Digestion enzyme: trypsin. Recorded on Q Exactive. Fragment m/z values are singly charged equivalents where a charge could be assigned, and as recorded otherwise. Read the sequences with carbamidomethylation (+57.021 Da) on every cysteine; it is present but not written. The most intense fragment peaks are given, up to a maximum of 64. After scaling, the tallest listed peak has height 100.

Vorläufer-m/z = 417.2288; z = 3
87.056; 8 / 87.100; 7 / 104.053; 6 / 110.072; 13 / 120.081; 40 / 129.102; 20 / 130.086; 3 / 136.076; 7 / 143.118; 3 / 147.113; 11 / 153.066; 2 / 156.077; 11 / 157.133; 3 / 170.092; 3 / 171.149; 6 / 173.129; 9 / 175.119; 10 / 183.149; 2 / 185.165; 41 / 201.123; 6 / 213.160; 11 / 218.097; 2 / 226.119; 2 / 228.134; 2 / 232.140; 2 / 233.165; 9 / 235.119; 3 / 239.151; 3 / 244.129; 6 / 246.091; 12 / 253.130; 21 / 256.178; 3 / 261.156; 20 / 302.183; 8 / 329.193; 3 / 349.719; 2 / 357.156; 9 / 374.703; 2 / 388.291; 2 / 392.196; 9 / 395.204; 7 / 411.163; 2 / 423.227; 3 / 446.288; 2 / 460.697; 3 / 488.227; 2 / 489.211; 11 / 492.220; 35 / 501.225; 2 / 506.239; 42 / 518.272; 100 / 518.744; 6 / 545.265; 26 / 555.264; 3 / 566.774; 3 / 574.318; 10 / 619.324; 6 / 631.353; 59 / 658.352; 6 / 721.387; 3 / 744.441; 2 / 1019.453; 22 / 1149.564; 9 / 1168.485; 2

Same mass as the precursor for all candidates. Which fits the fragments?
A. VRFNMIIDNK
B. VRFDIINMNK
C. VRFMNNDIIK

Choice B, VRFDIINMNK.

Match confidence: 99%
Fragment assignments: 87.056 is Imm-N, 104.053 is Imm-M, 120.081 is b2-17^2, 129.102 is y1-18, 130.086 is y1-17, 147.113 is y1, 218.097 is internal NM-28, 228.134 is internal IN, 239.151 is b2-17, 244.129 is y2-17, 246.091 is internal NM, 256.178 is b2, 261.156 is y2, 392.196 is y3, 488.227 is y4-18, 489.211 is y4-17, 506.239 is y4, 518.272 is b4, 619.324 is y5, 631.353 is b5, 744.441 is b6